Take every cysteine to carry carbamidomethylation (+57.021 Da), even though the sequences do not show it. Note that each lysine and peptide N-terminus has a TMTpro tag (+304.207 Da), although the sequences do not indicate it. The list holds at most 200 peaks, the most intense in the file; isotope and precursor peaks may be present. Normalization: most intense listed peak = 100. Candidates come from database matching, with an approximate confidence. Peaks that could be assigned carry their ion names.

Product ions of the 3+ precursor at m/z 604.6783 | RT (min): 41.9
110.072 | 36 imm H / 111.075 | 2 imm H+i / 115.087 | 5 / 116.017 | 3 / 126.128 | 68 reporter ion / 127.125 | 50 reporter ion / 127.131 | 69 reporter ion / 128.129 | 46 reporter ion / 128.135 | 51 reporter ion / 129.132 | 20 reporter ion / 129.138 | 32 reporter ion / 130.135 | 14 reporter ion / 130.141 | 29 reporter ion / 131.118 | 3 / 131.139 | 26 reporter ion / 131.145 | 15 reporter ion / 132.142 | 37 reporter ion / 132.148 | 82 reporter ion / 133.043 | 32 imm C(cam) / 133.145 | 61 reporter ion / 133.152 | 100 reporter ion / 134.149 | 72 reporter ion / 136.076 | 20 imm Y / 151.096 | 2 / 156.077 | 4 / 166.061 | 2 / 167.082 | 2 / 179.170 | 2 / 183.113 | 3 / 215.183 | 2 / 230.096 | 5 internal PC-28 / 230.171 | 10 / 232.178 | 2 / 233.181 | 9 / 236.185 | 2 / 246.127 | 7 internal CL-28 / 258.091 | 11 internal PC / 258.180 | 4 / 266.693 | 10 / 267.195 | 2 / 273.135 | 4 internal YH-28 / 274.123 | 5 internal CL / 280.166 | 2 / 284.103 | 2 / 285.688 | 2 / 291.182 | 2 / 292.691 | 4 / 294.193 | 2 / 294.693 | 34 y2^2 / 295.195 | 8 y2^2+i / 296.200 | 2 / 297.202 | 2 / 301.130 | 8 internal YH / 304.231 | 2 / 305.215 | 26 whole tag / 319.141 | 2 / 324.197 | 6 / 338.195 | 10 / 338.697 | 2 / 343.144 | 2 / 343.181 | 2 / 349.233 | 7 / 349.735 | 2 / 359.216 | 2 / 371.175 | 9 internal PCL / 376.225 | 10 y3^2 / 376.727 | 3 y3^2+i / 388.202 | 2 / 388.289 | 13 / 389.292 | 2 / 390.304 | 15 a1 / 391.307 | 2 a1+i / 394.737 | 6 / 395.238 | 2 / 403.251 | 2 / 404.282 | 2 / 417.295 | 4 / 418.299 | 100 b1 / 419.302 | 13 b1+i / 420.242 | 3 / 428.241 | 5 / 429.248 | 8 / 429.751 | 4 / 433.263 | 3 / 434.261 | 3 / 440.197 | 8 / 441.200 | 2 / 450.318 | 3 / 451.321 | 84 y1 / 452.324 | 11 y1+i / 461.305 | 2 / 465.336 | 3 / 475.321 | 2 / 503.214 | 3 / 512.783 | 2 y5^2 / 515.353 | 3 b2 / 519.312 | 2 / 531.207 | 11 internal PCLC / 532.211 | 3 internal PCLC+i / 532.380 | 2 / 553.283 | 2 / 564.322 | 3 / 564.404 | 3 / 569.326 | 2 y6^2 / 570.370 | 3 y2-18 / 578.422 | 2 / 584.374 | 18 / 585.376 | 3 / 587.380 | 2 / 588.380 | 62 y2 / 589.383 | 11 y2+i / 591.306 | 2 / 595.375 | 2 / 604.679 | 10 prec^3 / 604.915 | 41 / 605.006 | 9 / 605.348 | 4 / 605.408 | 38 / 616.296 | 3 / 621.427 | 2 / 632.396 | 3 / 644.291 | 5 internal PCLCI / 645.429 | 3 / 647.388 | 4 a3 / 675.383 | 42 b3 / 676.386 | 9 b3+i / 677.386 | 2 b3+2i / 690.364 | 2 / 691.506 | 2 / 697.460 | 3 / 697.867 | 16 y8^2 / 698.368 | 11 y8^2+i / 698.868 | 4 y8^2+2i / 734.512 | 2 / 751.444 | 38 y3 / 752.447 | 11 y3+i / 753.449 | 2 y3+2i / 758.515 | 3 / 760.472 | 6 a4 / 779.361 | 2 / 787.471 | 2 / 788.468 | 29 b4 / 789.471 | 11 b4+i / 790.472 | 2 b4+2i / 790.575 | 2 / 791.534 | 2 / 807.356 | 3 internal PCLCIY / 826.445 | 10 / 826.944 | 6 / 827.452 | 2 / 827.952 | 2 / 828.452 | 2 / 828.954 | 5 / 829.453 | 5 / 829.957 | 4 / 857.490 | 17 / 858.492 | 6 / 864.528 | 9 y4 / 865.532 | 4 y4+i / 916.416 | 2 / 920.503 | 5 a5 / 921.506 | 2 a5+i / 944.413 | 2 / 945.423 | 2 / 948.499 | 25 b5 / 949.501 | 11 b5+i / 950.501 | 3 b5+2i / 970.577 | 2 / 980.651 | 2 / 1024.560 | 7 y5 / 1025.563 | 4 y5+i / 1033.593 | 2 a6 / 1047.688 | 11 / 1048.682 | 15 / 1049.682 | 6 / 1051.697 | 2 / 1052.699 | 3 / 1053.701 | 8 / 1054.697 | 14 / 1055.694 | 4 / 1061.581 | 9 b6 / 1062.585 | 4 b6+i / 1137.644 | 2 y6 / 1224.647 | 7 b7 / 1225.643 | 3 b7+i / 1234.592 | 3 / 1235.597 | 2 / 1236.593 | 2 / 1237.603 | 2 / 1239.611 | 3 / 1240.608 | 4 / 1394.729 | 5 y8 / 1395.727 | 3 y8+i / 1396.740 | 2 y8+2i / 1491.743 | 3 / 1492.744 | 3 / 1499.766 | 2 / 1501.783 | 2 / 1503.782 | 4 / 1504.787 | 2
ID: LPCLCIYHK
Chance of being right: 99%
Modified residues: only the fixed ones
Calculated mass: 1811.0083 Da
Mass error: +2.6 ppm
Cleavages seen: 8 of 8
Residues whose order the peaks leave open: none

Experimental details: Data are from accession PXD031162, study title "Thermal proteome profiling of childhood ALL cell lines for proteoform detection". Sample source (organism): Homo sapiens. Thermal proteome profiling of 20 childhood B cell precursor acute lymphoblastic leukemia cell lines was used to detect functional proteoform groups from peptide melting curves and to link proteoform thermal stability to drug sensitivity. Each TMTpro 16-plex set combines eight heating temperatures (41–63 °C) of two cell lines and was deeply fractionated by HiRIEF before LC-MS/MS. Conditions of this sample: material: cells; health: childhood B cell precursor acute lymphoblastic leukemia; extract: soluble protein after heat treatment; fraction: 57. Protease for the digest: trypsin. Mass spectrometer Q Exactive HF, fragmentation HCD.